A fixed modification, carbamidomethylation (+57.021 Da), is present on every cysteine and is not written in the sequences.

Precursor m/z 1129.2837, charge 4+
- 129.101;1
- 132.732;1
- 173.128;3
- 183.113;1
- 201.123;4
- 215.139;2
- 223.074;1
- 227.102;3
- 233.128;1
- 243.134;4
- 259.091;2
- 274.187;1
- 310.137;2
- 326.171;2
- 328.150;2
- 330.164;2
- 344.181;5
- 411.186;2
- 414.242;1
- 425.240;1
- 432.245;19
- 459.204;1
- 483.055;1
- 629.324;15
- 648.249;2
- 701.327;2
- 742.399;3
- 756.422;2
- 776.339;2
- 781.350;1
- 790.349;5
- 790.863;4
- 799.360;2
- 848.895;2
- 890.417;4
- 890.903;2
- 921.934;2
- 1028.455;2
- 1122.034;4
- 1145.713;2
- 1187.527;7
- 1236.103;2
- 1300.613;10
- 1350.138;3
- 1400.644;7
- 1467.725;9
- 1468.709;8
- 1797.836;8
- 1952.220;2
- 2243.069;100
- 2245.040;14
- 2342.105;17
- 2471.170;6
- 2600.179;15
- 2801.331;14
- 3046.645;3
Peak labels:
m/z 274.187: y_2
m/z 629.324: y_5
m/z 742.399: y_6
m/z 1467.725: y_12
m/z 2243.069: y_18
m/z 1122.034: y_18^2
m/z 2342.105: y_19
m/z 2471.170: y_20
m/z 1236.103: y_20^2
m/z 2600.179: y_21
m/z 1300.613: y_21^2
m/z 1350.138: y_22^2
m/z 243.134: b_2
m/z 344.181: b_3
m/z 701.327: b_6
m/z 1187.527: b_10
m/z 326.171: b_3-18
m/z 425.240: b_4-18
m/z 799.360: b_14-18^2
m/z 848.895: b_15-18^2
m/z 1797.836: b_16-18
m/z 215.139: a_2
m/z 173.128: int. TV-28
m/z 183.113: int. TV-18
m/z 201.123: int. TV
m/z 227.102: int. PE
m/z 259.091: int. EE
m/z 310.137: int. PET-18
m/z 328.150: int. PET
m/z 330.164: int. ETV
m/z 459.204: int. ETVE
m/z 648.249: int. PYEEE
m/z 776.339: int. PYEEEK
Best match: IETVEEDDKQPETTVTVEEVPYEEEKPEEIQELPEEVR - 0.90
Molecular formula: C194H305N45O78; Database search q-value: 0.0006; Taxon: Drosophila melanogaster; Precursor neutral mass: 4513.106 Da

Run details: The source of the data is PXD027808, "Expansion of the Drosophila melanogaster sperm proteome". Sample: Drosophila melanogaster. Peptides were produced with trypsin as the protease. Acquired on Q Exactive.